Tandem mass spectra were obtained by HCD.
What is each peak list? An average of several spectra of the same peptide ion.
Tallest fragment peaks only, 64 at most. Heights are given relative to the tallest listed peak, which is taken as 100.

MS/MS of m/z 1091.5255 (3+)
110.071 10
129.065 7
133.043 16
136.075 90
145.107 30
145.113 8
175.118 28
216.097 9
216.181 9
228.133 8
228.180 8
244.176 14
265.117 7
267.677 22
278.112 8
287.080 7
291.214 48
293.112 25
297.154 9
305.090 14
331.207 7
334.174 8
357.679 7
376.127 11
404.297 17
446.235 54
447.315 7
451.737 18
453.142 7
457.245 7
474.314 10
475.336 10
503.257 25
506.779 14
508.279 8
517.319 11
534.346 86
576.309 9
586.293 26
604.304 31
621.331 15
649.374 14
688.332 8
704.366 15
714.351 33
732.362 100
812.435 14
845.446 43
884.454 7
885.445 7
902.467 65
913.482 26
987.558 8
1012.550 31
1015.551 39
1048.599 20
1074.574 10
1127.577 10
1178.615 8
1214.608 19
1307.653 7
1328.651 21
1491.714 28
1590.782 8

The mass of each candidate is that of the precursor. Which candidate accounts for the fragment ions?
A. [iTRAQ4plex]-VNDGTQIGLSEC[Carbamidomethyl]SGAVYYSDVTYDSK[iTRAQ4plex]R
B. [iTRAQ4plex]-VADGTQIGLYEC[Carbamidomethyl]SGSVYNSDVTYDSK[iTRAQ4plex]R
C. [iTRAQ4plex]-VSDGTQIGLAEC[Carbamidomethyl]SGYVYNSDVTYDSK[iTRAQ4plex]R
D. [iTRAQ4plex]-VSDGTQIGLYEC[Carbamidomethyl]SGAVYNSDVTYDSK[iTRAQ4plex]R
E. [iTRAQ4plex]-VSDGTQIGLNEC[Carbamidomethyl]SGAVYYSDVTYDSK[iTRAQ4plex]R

Answer: D ([iTRAQ4plex]-VSDGTQIGLYEC[Carbamidomethyl]SGAVYNSDVTYDSK[iTRAQ4plex]R). Compare the matched b and y ions: 14 for A, 16 for B, 24 for C, 26 for D and 22 for E.

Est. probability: 99%
Fragment ions: GA internal (129.065); immonium C(cam) (133.043); immonium Y (136.075); tag ion (145.107); y1 (175.118); SGA internal (216.097); a1 (216.181); GAV internal (228.133); b1 (244.176); TY internal (265.117); y3++ (267.677); YN internal (278.112); C[Carbamidomethyl]SG-H2O internal (287.080); YE internal (293.112); C[Carbamidomethyl]SG internal (305.090); b2 (331.207); GLY internal (334.174); C[Carbamidomethyl]SGA internal (376.127); b3 (446.235); y2 (447.315); YEC[Carbamidomethyl] internal (453.142); y6++ (457.245); b4 (503.257); y7++ (506.779); y3-NH3 (517.319); y3 (534.346); a5 (576.309); b5-H2O (586.293); b5 (604.304); y4 (649.374); a6 (704.366); b6-H2O (714.351); b6 (732.362); y5 (812.435); b7 (845.446); b8-H2O (884.454); b8-NH3 (885.445); b8 (902.467); y6 (913.482); a9 (987.558); y7 (1012.550); b9 (1015.551); y8 (1127.577); b10 (1178.615); y9 (1214.608); b11 (1307.653); y10 (1328.651); y11 (1491.714); y12 (1590.782)